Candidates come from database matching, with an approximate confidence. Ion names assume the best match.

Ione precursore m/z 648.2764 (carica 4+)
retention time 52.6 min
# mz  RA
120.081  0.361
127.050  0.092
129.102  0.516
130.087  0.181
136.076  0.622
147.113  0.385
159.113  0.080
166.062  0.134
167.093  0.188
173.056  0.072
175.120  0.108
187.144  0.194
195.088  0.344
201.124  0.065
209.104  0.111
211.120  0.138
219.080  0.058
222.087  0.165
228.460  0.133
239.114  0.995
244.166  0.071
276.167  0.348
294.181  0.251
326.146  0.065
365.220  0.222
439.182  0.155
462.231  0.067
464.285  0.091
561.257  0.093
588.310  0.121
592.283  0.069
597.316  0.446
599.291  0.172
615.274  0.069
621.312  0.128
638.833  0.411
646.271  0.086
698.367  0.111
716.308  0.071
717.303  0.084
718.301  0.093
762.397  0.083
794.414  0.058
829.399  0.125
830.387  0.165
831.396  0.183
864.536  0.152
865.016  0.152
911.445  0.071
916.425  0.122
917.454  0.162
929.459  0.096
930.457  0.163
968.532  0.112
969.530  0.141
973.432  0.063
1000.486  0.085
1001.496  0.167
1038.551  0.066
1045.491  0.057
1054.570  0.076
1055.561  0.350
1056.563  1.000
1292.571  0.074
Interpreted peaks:
175.120  y1
276.167  y2
462.231  y4
599.291  y5
698.367  y6
829.399  y7
916.425  y8
1045.491  y9
646.271  y11 2+
173.056  b2
973.432  b9
136.076  Y immonium
Sequence: GDSVEKNQDYYDMESMVHADTR (confidence 99%)
Modifications: none
Calculated mass: 2589.0748 Da
Precursor mass error: +0.7 ppm
Matched intensity: 16%
Bond coverage: 11 of 21
Order not shown by the fragments: G1-D2, S3-D9, D12-M13, A19-D20

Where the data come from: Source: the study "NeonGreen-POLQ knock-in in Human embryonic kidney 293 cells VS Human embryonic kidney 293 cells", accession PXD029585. The sample analysed here came from Homo sapiens. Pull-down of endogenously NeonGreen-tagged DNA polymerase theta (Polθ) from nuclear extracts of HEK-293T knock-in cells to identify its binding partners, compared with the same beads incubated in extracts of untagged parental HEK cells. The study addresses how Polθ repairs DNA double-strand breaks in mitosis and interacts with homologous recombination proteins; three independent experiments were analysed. Sample conditions: strain: HEK-293T; material: nuclear extract; extract: mNeonGreen-Trap immunoprecipitation. The peptides result from digestion with trypsin. MS instrument: Orbitrap Exploris 480 | fragmentation: HCD.